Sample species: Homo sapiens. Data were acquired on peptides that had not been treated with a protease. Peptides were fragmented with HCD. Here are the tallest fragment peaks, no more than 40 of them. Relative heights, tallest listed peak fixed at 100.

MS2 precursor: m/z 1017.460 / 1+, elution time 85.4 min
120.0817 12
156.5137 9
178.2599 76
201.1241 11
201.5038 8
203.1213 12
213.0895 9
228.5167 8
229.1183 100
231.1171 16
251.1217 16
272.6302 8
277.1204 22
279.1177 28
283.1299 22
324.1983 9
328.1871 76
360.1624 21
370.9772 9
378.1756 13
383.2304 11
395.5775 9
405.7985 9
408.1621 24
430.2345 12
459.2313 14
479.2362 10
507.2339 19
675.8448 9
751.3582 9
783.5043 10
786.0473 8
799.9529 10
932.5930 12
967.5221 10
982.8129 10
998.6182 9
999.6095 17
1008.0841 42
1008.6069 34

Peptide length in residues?
It contains 8 residues.

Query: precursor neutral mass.
1016.453 Da; that is (m/z − 1.00728) times 1.

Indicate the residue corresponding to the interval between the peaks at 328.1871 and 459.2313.
The interval measures 131.0442 and matches methionine (M), residue mass 131.0405.

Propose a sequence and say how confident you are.
VEVMFETY [0.95]

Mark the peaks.
imm. F at 120.08, a2 at 201.12, b2 at 229.12, y2 at 283.13, b3 at 328.19, internal MFE at 408.16, b4 at 459.23

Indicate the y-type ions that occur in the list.
y2.

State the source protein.
Actin-related protein 2 (ACTR2, P61160), residues 124 to 131.

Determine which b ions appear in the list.
b2, b3 and b4.